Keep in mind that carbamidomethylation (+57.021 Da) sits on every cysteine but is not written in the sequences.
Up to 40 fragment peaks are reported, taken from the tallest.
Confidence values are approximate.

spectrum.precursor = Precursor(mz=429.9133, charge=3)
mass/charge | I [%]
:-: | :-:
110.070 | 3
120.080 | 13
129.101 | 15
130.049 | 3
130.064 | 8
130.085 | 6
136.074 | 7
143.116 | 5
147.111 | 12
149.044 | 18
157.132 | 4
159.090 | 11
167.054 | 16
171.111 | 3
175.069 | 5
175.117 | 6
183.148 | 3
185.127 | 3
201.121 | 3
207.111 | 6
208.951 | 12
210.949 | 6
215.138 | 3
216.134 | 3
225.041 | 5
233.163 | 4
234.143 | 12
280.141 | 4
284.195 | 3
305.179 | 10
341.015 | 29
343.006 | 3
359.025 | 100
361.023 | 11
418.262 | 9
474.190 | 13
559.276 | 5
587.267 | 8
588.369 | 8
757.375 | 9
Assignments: y1-H2O (129.101); y1-NH3 (130.085); y1 (147.111); a2 (175.069); y4-NH3²⁺ (201.121); y2-H2O (216.134); y2 (234.143); internal ILG (284.195); y3 (305.179); y4 (418.262); b4 (474.190); a5 (559.276); b5 (587.267); y6 (588.369); b7 (757.375)
Putative peptide: DSDRILGILASK
P(correct): 0.99
Modifications: none
Elemental formula: C55H98N16O19
Mass error: -1.0 ppm
Observed mass: 1286.718 Da
Stretches of unproven order: D1-R4

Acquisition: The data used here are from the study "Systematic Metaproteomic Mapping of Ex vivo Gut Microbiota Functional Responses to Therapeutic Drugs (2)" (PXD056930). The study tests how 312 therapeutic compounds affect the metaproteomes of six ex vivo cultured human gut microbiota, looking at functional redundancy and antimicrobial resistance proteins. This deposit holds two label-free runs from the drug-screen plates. Sample conditions: organism: human gut metagenome; material: feces (ex vivo cultured gut microbiota). Digestion protease: trypsin. The fragmentation method was HCD, and the measurements were made on Orbitrap Exploris 480.